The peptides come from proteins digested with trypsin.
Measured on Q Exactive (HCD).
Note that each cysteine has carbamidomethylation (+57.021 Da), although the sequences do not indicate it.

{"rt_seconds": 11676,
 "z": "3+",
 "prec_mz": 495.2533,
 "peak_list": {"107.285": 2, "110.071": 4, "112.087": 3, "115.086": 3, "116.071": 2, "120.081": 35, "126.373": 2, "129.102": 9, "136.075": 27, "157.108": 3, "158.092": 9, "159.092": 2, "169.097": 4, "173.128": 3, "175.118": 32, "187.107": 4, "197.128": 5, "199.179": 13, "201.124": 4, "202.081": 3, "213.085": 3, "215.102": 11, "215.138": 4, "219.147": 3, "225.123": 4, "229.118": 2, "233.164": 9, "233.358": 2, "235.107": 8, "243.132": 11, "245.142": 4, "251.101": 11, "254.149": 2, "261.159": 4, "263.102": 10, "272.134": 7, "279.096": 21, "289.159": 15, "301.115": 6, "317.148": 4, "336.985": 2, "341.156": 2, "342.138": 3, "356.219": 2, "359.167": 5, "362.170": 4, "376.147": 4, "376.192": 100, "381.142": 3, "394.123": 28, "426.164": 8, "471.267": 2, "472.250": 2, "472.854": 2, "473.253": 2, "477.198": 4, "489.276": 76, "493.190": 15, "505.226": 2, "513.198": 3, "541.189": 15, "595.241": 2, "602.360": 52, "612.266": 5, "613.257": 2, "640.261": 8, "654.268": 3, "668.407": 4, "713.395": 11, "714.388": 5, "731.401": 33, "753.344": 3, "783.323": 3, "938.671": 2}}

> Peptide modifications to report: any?
Modifications to report: none.

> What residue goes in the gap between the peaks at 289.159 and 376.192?
A residue mass of 87.032, that of serine (S), matches the observed gap of 87.033.

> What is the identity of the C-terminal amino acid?
Arginine [R].

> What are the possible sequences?
VDYDFIELISNR [99%]

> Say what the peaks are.
* 376.192 = y3
* 489.276 = y4
* 602.360 = y5
* 120.081 = immonium F
* 731.401 = y6
* 175.118 = y1
* 394.123 = internal-DYD
* 136.075 = immonium Y
* 279.096 = internal-DY
* 289.159 = y2
* 493.190 = b4
* 541.189 = internal-DYDF
* 713.395 = y6-H2O
* 243.132 = internal-IE
* 215.102 = b2
* 251.101 = internal-DY-CO
* 263.102 = internal-DF
* 158.092 = y1-NH3
* 233.164 = internal-FI-CO
* 640.261 = b5
* 426.164 = internal-YDF
* 235.107 = internal-DF-CO
* 272.134 = y2-NH3
* 359.167 = y3-NH3
* 612.266 = a5
* 187.107 = a2
* 201.124 = internal-IS
* 245.142 = y4 2+
* 215.138 = internal-IE-CO
* 261.159 = internal-FI
* 225.123 = internal-IE-H2O
* 753.344 = b6
* 112.087 = immonium R-NH3
* 202.081 = internal-SN
* 173.128 = internal-IS-CO
* 157.108 = y1-H2O
* 471.267 = y4-H2O
* 505.226 = internal-DFIE
* 356.219 = internal-IEL
* 472.250 = y4-NH3

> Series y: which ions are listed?
y1, y2, y3, y4, y5 and y6.

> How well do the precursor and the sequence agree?
Referenced to the computed m/z of 495.2524, the error is +1.8 ppm.